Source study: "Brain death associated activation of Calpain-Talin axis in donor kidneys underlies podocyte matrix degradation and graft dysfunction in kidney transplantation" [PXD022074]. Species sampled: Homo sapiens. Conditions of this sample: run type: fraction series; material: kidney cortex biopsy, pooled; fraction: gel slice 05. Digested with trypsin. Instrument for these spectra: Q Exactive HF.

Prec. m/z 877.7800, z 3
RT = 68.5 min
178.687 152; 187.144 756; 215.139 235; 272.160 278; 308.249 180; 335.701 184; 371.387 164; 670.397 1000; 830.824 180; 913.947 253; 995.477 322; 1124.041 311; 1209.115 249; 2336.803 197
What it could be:
  TLGLGSLYGENDLLDLDGDPLRER (90%)
Modified residues: none
Calculated mass: 2630.3188 Da
Precursor mass error: -0.2 ppm
Explained intensity: 75%
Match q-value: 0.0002
Protein: Rho guanine nucleotide exchange factor 11 (ARHGEF11, O15085)
Order not shown by the fragments: T1-L2, G5-L7, G9-D19, P20-R24
Fragment annotation:
178.687 152 [n/a]; 187.144 756 [a2]; 215.139 235 [b2]; 272.160 278 [b3]; 308.249 180 [n/a]; 335.701 184 [y5^2]; 371.387 164 [n/a]; 670.397 1000 [y5]; 830.824 180 [n/a]; 913.947 253 [y16^2]; 995.477 322 [y17^2]; 1124.041 311 [y20^2]; 1209.115 249 [n/a]; 2336.803 197 [n/a]